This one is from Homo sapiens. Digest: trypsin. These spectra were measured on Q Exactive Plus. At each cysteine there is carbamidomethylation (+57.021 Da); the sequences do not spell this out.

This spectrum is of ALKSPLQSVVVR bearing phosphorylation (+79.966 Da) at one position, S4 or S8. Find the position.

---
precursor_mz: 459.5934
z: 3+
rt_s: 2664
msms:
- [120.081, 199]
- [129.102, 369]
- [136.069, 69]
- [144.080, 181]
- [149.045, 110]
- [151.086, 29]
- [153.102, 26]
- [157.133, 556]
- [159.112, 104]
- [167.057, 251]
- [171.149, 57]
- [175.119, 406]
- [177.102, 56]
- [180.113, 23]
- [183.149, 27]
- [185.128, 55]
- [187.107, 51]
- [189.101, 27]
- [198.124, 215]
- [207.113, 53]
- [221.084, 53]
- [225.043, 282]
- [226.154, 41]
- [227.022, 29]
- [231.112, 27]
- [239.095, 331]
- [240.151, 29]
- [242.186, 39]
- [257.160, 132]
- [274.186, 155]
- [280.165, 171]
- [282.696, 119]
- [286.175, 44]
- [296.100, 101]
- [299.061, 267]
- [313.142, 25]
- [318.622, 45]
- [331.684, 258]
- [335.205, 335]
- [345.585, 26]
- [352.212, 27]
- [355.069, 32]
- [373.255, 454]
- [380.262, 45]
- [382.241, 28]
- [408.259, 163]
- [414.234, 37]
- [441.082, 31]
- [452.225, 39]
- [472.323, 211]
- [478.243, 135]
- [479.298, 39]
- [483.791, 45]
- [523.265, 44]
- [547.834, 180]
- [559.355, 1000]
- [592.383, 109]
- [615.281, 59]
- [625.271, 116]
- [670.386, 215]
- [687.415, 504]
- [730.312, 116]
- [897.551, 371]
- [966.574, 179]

S4, not S8, is consistent with y5 at 559.355, y6 at 687.415 and y8 at 897.551. Assigned site S4: ALKS[+79.9663]PLQSVVVR.

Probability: 99%
Peak labels: 157.133 (a2), 159.112 (int SV-CO), 175.119 (y1), 185.128 (b2), 187.107 (int SV), 240.151 (b5-H3PO4(2+)), 242.186 (int LK), 257.160 (y2-NH3), 274.186 (y2), 286.175 (int SVV), 296.100 (int KS[+79.9663]), 335.205 (y6-H2O(2+)), 373.255 (y3), 382.241 (b4-H3PO4), 414.234 (int QSVV), 472.323 (y4), 479.298 (b5-H3PO4), 483.791 (y9-H3PO4(2+)), 547.834 (y10-H3PO4(2+)), 559.355 (y5), 592.383 (b6-H3PO4), 670.386 (y6-NH3), 687.415 (y6), 897.551 (y8), 966.574 (y9-H3PO4)